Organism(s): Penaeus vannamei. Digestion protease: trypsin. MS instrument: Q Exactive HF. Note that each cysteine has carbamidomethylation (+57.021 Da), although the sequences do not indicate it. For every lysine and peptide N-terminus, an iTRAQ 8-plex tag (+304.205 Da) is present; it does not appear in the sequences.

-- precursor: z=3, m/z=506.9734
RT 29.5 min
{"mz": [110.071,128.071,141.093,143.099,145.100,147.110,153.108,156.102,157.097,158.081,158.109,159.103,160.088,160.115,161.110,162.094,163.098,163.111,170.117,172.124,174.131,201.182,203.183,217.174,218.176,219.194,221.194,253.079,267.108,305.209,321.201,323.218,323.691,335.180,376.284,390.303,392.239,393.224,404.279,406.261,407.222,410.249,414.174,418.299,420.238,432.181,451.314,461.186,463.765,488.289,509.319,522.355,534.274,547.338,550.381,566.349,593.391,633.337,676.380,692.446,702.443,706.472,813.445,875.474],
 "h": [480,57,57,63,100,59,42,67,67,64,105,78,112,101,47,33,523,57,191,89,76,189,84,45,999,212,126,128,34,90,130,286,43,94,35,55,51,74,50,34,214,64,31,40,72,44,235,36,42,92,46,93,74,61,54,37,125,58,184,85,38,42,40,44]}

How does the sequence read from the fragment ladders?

The precursor ion (m/z 506.9734, charge 3+) has a neutral mass of 1517.898 Da.

y ladder as read from the C-terminus, with water plus a proton (19.018) as the base:
y1 451.314: +432.296 = K(+304.21)
y2 522.355: +71.041 = A
y3 593.391: +71.036 = A
y4 706.472: +113.081 = L/I
End of the y ladder to MH+: 812.43 = a gap of unknown composition

b ions read from the N-terminal end; the starting point is a proton (1.007):
b1 418.299: +417.292 = L/I with the terminal +304.21
b2 547.338: +129.039 = E
b3 676.380: +129.042 = E
b4 813.445: +137.065 = H

Record: peptide LEEHLAAK, matched; mass 1517.903 Da, calculated. Note that the steps do not separate L from I.

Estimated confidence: 0.99
Annotation: 110.071 [immonium H] | 390.303 [a1] | 393.224 [int(HLAA)] | 407.222 [b4^2] | 418.299 [b1] | 451.314 [y1] | 463.765 [b5^2] | 522.355 [y2] | 547.338 [b2] | 593.391 [y3] | 676.380 [b3] | 706.472 [y4] | 813.445 [b4]